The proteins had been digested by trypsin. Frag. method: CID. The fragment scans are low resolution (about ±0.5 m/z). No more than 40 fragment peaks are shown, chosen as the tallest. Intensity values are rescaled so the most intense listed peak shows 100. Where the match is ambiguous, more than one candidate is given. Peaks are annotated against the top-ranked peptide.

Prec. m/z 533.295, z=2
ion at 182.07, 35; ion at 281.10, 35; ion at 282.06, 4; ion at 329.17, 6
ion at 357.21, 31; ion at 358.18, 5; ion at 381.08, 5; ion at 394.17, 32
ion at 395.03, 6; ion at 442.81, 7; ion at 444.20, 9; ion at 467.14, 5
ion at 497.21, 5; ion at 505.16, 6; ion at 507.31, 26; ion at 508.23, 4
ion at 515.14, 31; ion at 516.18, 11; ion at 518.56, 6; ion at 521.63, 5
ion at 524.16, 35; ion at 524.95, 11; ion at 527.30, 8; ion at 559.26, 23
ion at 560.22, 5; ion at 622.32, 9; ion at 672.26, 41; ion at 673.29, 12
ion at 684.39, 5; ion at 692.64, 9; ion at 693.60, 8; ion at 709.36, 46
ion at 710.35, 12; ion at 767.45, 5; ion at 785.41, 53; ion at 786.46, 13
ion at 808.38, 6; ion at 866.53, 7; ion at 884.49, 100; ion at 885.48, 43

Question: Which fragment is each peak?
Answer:
182.07: y1 +Y
281.10: y2 +V
394.17: y3 +I
507.31: y4 +L
622.32: y5 +D
709.36: y6 +S
808.38: y7 +V
357.21: b4
444.20: b5 +S
559.26: b6 +D
672.26: b7 +L
785.41: b8 +I
884.49: b9 +V
767.45: b8-H2O
866.53: b9-H2O
329.17: a4
524.16: p-H2O(2+)
358.18: b4+i
395.03: y3+i
508.23: y4+i
560.22: b6+i
673.29: b7+i
710.35: y6+i
786.46: b8+i
885.48: b9+i

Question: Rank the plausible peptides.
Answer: GSLVSDLIVY
Conf.: near certain, 99%

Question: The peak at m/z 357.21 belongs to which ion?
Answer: That's b4 at m/z 357.21, in other words the first 4 residues (GSLV), charge 1+.

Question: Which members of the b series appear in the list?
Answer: b4, b5, b6, b7, b8 and b9.

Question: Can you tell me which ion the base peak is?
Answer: The identity of the m/z 884.49 peak is b9: the first 9 residues (GSLVSDLIV), charge 1+.

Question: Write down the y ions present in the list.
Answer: y1, y2, y3, y4, y5, y6 and y7.